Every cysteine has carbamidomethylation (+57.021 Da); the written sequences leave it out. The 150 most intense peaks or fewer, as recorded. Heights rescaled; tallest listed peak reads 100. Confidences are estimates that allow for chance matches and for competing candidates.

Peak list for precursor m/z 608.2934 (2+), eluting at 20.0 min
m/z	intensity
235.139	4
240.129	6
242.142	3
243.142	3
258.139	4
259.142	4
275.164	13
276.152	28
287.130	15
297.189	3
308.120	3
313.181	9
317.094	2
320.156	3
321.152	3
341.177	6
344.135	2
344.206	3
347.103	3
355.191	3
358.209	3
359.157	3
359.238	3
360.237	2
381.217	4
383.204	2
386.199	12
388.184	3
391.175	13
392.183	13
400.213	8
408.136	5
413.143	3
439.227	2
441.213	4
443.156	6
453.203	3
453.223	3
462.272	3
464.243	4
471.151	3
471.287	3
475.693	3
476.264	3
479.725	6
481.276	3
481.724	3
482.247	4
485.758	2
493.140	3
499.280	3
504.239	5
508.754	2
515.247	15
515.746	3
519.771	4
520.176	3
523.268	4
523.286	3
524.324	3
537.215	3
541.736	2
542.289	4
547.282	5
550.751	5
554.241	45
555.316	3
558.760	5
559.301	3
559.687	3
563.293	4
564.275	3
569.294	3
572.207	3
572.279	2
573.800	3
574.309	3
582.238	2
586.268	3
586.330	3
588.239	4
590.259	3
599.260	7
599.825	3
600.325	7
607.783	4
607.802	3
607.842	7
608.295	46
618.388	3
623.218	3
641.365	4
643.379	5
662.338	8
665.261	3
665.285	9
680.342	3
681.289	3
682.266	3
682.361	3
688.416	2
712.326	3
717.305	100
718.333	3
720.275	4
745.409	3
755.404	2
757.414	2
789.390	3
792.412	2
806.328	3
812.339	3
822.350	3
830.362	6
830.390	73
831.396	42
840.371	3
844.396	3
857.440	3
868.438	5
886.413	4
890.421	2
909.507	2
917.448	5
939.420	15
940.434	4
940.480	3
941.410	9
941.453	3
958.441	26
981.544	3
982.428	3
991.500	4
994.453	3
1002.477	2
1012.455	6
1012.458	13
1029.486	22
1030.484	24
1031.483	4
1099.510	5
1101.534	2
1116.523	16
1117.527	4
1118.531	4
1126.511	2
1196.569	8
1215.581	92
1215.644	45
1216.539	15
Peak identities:
b3-H2O 240.129
b3 258.139
y2 276.152
int SAQ 287.130
int AQI 313.181
y5^2 359.157
b4 386.199
y3 391.175
int SAQI 400.213
int YDE 408.136
a5 471.287
y7^2 479.725
b5-H2O 481.276
b5-NH3 482.247
b5 499.280
y8^2 515.247
y8^2 M+1 515.746
y4-NH3 537.215
y4 554.241
y9^2 558.760
parent^2 608.295
b6 662.338
y5 717.305
y6 830.390
y6 M+1 831.396
y7-NH3 941.410
y7 958.441
y8-NH3 1012.458
y8 1029.486
y8 M+1 1030.484
y8 M+2 1031.483
y9-NH3 1099.510
y9 1116.523
y9 M+1 1117.527
y9 M+2 1118.531
parent 1215.581
Ranked matches: {"VSAQIYYDEK": 0.99}
Calculated mass: 1214.5819 Da; Bond coverage: 8 of 9; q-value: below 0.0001; Neutral mass: 1214.572 Da; Residues the ladder does not order: E9-K10

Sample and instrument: The digesting enzyme was trypsin.